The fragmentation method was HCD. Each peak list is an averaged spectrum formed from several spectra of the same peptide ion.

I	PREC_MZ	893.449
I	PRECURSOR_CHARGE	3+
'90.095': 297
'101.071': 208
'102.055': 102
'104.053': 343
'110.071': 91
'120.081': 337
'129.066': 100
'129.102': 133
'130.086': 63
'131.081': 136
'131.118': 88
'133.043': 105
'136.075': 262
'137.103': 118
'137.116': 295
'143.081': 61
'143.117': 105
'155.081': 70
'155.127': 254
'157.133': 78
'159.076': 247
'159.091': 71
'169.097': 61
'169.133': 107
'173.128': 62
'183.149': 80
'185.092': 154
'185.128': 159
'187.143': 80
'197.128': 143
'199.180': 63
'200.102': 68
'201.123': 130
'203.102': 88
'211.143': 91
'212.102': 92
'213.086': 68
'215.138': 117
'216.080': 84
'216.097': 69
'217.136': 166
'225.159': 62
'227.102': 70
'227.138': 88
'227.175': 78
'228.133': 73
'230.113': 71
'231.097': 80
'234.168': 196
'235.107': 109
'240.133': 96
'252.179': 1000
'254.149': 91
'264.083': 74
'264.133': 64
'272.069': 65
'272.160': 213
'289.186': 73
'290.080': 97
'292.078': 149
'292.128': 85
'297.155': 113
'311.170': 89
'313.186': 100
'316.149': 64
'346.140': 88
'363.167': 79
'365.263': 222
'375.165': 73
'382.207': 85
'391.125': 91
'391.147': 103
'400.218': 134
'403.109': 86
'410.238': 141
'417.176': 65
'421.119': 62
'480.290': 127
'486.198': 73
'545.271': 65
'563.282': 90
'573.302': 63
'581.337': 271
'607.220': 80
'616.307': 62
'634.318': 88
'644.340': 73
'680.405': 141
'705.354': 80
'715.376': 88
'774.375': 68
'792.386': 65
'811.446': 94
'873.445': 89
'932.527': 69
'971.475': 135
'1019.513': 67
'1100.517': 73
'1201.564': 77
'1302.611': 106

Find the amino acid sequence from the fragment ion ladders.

Precursor neutral mass is 2677.325 Da (m/z 893.449, charge state 3+).

y ladder from the C-terminus, baseline water + proton = 19.018:
y1 155.127: +136.109 = K(+8.01)
y2 252.179: +97.052 = P
y3 365.263: +113.084 = L/I
y4 480.290: +115.027 = D
y5 581.337: +101.047 = T
y6 680.405: +99.068 = V
y7 811.446: +131.041 = M
y? 971.475: +160.029 = possibly C + G (order not shown)
y? 1100.517: +129.042 = E
y? 1201.564: +101.047 = T
y? 1302.611: +101.047 = T
How far from the last y ion to MH+? 1375.72 = a stretch that the mass alone does not identify

b series, read from the N-terminus, starting from a proton (1.007):
b2 159.076: +158.069 = possibly A + S, or G + T (order not shown)
b3 272.160: +113.084 = L/I
b4 400.218: +128.058 = Q
b5 563.282: +163.064 = Y
b6 634.318: +71.036 = A
b7 705.354: +71.036 = A
b8 792.386: +87.032 = S
b? 1019.513: +227.127 = possibly A + R, or L/I + N, or Q + V (order not shown)

The complement of y 1302.611 lies 357.22 from b 1019.513: a stretch that the mass alone does not identify

These singly charged ions give only part of the sequence: <158.069>LQYAAS<227.127><357.22>TTE<160.029>MVTDLPK(+8). Mass does not tell L from I, so L stands for either.

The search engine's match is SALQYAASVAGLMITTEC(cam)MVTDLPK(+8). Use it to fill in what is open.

158.069: SA, 158.069 by calculation
227.127: VAG, 227.127 by calculation
357.22: LMI, 357.209 by calculation
160.029: C(cam), 160.031 by calculation
Its calculated mass is 2677.326 Da, and the precursor gives 2677.325.

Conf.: secure
Marked peaks:
252.179: y2
104.053: Imm-M
137.116: y1-18
581.337: y5
136.075: Imm-Y
155.127: y1
159.076: b2
365.263: y3
272.160: b3
101.071: Imm-Q
234.168: y2-18
680.405: y6
131.081: a2
971.475: y8
400.218: b4
480.290: y4
1302.611: y11
133.043: Imm-C(cam)
391.147: internal C(cam)MV
102.055: Imm-E
313.186: internal ALQ
811.446: y7
212.102: internal AAS-18
391.125: internal TEC(cam)
254.149: b3-18
563.282: b5
873.445: b9-18
634.318: b6
403.109: internal EC(cam)M-18
382.207: b4-18
705.354: b7
363.167: internal QYA
1201.564: y10
228.133: internal VAG
1100.517: y9
230.113: internal AAS
774.375: b8-18
1019.513: b11
545.271: b5-18
792.386: b8
316.149: internal VTD
616.307: b6-18
421.119: internal EC(cam)M